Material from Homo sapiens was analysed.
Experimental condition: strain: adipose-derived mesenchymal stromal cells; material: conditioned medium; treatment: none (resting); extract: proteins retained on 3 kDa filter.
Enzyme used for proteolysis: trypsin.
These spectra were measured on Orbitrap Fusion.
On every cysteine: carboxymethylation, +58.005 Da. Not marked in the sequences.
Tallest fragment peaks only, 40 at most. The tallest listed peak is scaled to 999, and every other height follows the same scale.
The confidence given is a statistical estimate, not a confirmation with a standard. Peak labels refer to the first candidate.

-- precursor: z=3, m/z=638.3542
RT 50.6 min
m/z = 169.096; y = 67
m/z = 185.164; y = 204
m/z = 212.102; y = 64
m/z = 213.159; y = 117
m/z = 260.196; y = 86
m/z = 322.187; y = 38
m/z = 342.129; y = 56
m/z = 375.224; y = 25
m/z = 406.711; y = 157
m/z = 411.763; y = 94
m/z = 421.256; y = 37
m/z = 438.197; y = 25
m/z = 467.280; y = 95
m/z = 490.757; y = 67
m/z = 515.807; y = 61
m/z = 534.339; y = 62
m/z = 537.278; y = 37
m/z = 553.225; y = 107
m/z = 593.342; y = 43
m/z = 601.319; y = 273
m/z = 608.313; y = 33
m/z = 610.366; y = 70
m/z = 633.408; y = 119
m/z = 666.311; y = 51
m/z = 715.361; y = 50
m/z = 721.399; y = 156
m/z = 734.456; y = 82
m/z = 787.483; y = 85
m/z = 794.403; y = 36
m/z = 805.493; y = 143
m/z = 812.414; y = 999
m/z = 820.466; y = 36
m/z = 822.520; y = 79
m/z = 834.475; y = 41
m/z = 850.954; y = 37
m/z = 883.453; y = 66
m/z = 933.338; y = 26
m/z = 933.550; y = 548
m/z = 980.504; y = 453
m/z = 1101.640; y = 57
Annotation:
260.196  y(2)+ +LK
375.224  y(3)+ +D
601.319  y(5)+ +PE
715.361  y(6)+ +N
812.414  y(7)+ +P
406.711  y(7)++
883.453  y(8)+ +A
980.504  y(9)+ +P
490.757  y(9)++
794.403  y(15)++
850.954  y(16)++ +L
213.159  b(2)+ +VI
534.339  b(5)+ +LAH
633.408  b(6)+ +V
734.456  b(7)+ +T
805.493  b(8)+ +A
933.550  b(9)+ +Q
467.280  b(9)++
515.807  b(10)++ +P
1101.640  b(11)+ +A
787.483  b(8)-H2O+
185.164  a(2)+
169.096  internal PA
212.102  internal PN
322.187  internal LAH
342.129  internal PED
421.256  internal LAHV
438.197  internal PNPE
553.225  internal PNPED
666.311  internal PNPEDL
Peptide matches:
- VILAHVTAQPAPNPEDLK 99%
Chemical formula: C86H141N23O26 | Calculated monoisotopic mass: 1912.0418 Da | Mass error: -0.5 ppm | Cleavages seen: 13 of 17 | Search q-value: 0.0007 | Organism: Bos taurus | Observed mass: 1912.041 Da | Cleavage: one end was not made by the enzyme